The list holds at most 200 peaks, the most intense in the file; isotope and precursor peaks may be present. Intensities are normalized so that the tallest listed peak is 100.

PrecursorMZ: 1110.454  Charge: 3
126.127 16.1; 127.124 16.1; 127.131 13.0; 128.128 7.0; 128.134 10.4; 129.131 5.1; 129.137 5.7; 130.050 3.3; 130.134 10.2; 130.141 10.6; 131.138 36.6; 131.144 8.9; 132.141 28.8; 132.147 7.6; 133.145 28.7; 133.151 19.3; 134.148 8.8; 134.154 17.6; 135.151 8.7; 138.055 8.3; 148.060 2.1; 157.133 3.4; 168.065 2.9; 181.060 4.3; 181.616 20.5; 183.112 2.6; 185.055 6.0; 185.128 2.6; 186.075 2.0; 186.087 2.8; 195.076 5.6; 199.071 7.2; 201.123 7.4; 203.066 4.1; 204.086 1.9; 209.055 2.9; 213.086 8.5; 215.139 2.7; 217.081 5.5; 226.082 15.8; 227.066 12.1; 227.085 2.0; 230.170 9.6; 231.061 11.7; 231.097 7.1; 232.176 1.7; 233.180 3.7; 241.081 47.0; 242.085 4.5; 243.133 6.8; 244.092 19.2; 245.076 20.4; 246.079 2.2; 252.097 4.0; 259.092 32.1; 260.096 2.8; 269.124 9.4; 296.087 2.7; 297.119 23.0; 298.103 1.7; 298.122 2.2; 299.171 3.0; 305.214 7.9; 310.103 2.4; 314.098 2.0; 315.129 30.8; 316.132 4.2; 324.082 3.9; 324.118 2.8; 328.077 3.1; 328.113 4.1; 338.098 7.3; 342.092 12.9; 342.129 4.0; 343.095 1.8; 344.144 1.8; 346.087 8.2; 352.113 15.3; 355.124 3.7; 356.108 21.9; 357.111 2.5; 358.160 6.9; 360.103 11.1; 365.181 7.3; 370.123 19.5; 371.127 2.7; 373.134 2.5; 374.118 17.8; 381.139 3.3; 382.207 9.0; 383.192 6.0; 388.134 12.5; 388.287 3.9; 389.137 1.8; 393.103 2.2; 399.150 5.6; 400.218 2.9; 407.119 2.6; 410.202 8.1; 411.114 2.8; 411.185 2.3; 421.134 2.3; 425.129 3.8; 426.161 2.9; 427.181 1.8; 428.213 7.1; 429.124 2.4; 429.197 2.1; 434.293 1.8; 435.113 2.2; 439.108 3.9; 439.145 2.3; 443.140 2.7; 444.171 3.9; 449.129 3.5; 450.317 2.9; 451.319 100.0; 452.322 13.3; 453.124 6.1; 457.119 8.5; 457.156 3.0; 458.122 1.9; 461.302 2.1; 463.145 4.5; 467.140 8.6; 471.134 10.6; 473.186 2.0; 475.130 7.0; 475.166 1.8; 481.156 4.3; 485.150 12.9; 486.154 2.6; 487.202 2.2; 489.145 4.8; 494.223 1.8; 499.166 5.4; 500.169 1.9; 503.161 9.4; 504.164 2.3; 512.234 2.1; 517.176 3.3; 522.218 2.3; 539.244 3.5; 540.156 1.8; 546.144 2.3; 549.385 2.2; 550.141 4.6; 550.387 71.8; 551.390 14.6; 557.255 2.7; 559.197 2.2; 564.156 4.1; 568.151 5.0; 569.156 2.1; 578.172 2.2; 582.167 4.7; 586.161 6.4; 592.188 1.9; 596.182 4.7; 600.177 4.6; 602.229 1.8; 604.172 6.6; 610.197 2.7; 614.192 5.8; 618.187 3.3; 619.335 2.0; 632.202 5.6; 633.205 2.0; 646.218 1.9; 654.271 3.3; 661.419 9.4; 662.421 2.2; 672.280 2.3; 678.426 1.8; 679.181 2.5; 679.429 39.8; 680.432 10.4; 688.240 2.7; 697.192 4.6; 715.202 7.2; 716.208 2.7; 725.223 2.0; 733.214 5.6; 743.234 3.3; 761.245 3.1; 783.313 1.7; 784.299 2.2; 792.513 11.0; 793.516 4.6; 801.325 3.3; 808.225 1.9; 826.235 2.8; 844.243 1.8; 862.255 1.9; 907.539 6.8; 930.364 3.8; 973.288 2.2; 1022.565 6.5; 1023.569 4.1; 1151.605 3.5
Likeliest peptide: ENAIEDEEEEEEEDDDEEEDDLEVK(tmtpro)
Match confidence: very strong, 99%
Mods: a TMTpro tag on K25
Molecular formula: C127[13C]7H202N28[15N]2O68
Monoisotopic mass: 3328.3446 Da
Backbone bonds with an ion: 14 of 24
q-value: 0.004
Protein match: Protein disulfide-isomerase A4 (PDIA4, P13667)
Neutral mass: 3328.340 Da
Residues the ladder does not order: E1-N2, E9-E18
Peak assignments:
126.127  tag reporter
127.124  tag reporter
127.131  tag reporter
128.128  tag reporter
128.134  tag reporter
129.131  tag reporter
129.137  tag reporter
130.134  tag reporter
130.141  tag reporter
131.138  tag reporter
131.144  tag reporter
132.141  tag reporter
132.147  tag reporter
133.145  tag reporter
133.151  tag reporter
134.148  tag reporter
134.154  tag reporter
135.151  tag reporter
226.082  b2-H2O
227.066  b2-NH3
227.085  b2-H2O isotope
244.092  b2
297.119  b3-H2O
298.103  b3-NH3
298.122  b3-H2O isotope
299.171  int(NAI)
305.214  whole tag
315.129  b3
316.132  b3 isotope
342.092  int(EDD-H2O)
343.095  int(EDD-H2O) isotope
344.144  int(DDL)
346.087  int(DDD)
356.108  int(EDE-H2O)
357.111  int(EDE-H2O) isotope
358.160  int(IED)
360.103  int(EDD)
370.123  int(EEE-H2O)
371.127  int(EEE-H2O) isotope
374.118  int(EDE)
388.134  int(EEE)
389.137  int(EEE) isotope
400.218  a4
410.202  b4-H2O
411.185  b4-NH3
428.213  b4
429.197  int(AIED)
434.293  y1-NH3
451.319  y1
452.322  y1 isotope
473.186  int(EDDL)
475.130  int(EDDD)
487.202  int(IEDE)
489.145  int(EEDD)
503.161  int(EDEE)
504.164  int(EDEE) isotope
517.176  int(EEEE)
539.244  b5-H2O
550.387  y2
551.390  y2 isotope
557.255  b5
654.271  b6-H2O
661.419  y3-H2O
662.421  y3-H2O isotope
672.280  b6
679.429  y3
680.432  y3 isotope
783.313  b7-H2O
784.299  b7-NH3
792.513  y4
793.516  y4 isotope
801.325  b7
907.539  y5
930.364  b8
1022.565  y6
1023.569  y6 isotope
1151.605  y7

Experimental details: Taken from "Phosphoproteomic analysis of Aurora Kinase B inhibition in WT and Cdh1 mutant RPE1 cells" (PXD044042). The sample was sourced from Homo sapiens. The sample: strain: RPE1; material: cells; tmt mix: wild type and Cdh1 mutant, barasertib and untreated. Protease for the digest: trypsin. Mass spectrometer: Orbitrap Eclipse. Fragmentation method: HCD.